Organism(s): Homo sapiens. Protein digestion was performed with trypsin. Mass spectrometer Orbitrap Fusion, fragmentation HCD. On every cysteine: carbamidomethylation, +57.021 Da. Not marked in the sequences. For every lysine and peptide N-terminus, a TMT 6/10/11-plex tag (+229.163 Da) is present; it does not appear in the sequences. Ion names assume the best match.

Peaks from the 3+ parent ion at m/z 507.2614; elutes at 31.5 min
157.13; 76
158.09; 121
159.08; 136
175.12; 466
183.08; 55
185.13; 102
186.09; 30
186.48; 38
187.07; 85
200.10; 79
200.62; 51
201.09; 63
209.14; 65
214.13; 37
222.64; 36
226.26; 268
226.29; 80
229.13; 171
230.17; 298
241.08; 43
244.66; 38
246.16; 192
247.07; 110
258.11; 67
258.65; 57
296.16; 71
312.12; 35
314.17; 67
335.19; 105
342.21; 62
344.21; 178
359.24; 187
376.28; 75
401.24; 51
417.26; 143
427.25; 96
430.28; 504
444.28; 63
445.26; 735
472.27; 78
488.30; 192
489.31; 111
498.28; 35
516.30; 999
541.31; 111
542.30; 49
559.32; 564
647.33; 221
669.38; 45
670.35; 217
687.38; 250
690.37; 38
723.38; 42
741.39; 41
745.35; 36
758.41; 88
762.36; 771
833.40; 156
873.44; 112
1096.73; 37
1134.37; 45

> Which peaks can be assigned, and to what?
175.12,y1
246.16,y2
359.24,y3
430.28,y4
559.32,y5
687.38,y6
758.41,y7
873.44,y8
344.21,b1
445.26,b2
516.30,b3
647.33,b4
762.36,b5
833.40,b6
158.09,y1-NH3
229.13,y2-NH3
342.21,y3-NH3
541.31,y5-H2O
670.35,y6-NH3
335.19,y6-H2O++
741.39,y7-NH3
427.25,b2-H2O
498.28,b3-H2O
417.26,a2
488.30,a3
157.13,int. AL-CO
159.08,int. DA-CO
183.08,int. EA-H2O
185.13,int. AL
187.07,int. DA
200.10,int. AQ
201.09,int. EA
247.07,int. MD
258.11,int. QE
314.17,int. EAL
230.17,intact tag

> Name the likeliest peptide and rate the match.
NTAMDAQEALAR
Chance of being right: 0.99

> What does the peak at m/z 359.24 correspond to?
It is y3 at m/z 359.24: the last 3 residues (LAR), charge 1+.